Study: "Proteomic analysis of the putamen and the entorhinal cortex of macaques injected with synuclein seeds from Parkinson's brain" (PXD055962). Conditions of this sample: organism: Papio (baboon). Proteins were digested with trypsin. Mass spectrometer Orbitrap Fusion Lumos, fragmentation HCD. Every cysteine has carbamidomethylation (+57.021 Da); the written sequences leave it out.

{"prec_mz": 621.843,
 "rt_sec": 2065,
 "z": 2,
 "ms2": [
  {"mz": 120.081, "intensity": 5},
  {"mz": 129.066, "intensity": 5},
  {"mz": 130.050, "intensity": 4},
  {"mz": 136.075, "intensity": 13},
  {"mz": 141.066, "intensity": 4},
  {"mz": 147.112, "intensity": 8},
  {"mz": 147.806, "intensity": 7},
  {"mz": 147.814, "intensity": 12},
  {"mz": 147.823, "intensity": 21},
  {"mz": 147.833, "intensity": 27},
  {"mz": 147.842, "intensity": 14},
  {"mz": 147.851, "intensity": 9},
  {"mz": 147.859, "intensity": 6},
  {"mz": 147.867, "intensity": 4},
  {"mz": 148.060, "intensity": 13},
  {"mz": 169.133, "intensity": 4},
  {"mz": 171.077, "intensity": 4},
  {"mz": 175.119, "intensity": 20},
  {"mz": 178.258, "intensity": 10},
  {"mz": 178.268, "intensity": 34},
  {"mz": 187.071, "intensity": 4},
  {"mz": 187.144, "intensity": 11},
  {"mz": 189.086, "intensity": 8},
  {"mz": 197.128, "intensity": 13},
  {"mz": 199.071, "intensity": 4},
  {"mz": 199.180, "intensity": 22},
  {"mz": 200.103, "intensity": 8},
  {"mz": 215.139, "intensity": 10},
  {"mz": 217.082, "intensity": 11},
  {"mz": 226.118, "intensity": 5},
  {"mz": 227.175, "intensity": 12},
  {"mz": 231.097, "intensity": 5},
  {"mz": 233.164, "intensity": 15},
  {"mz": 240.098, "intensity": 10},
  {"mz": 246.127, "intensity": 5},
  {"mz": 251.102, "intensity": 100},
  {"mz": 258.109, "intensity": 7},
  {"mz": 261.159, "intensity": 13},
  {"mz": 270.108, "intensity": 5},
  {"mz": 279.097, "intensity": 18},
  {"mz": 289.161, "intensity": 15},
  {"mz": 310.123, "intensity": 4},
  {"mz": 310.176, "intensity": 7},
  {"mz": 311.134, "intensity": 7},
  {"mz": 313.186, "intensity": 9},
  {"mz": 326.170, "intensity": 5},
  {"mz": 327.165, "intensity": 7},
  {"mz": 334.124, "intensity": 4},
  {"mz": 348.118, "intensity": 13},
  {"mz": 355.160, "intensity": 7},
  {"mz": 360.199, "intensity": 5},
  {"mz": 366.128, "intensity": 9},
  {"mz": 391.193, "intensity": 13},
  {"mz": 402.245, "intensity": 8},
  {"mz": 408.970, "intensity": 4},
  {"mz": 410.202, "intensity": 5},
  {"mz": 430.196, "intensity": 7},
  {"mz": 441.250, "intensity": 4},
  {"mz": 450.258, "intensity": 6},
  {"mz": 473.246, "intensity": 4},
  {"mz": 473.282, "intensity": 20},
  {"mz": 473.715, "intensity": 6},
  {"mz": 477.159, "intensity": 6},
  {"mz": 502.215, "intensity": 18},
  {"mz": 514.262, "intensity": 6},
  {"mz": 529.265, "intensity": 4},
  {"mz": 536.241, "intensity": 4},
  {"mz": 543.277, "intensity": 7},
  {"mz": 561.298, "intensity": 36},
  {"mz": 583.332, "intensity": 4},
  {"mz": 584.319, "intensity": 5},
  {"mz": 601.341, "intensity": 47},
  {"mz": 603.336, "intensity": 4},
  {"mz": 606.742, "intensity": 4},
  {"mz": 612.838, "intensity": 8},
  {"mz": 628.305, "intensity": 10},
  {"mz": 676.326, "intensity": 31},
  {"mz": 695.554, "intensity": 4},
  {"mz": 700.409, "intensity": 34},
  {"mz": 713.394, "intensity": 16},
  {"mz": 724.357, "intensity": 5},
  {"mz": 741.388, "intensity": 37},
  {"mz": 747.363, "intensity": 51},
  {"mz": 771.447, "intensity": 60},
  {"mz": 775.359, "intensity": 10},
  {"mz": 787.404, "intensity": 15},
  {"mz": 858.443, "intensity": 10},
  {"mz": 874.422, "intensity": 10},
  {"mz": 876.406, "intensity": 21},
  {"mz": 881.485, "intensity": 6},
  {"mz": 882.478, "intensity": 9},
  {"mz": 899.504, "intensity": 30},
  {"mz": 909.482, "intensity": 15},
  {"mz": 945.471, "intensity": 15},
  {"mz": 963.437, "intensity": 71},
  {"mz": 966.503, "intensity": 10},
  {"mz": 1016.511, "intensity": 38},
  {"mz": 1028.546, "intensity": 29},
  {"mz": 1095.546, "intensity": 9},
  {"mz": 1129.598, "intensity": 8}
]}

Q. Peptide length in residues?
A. 11 residues in total.

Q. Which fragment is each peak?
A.
ion	m/z
y1+	175.119
a2+	187.144
b2-H2O+	197.128
b2+	215.139
y2+	289.161
QAI internal	313.186
b3-H2O+	326.170
y3+	402.245
TEQA internal	430.196
y8++	450.258
y4+	473.282
b5+	543.277
y5-NH3+	584.319
y5+	601.341
precursor-H2O++	612.838
y6+	700.409
y7+	771.447
y8-NH3+	882.478
y8+	899.504
y9+	1028.546
y10+	1129.598

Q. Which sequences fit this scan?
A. LTEQAVQAINR
ID confidence: near certain, 99%
Apparently also in the isolation window: DYSEADGLSER, 2+, precursor 621.27. Ions: b2+ 279.097, b3+ 366.128, y3+ 391.193, y5+ 561.298, y6+ 676.326, y7+ 747.363, y8+ 876.406, y9+ 963.437